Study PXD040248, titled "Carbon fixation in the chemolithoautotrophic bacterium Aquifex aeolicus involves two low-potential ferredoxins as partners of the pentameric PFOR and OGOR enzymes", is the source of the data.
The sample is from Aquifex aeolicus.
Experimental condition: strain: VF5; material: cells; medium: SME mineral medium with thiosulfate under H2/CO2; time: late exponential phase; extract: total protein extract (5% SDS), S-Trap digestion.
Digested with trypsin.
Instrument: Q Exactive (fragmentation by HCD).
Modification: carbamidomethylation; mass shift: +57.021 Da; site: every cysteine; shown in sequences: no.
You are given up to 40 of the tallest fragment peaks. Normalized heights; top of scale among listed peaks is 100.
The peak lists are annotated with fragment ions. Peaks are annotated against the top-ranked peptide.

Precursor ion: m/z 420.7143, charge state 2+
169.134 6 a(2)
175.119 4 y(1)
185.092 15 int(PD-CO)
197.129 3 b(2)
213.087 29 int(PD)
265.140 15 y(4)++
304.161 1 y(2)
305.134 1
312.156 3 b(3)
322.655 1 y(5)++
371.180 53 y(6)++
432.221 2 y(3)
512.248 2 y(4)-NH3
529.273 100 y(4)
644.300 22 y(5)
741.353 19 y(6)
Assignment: VPDPQER
Conf.: 0.99
Modified residues: none
Elemental formula: C35H57N11O13
Theoretical neutral mass: 839.4137 Da
Share of listed intensity explained: 100%
Bond coverage: 6 of 6
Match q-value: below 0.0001
From protein: Outer membrane protein c (oprC, O66812)
Protein positions: 439-445
Taxon: Aquifex aeolicus
Stretches of unproven order: none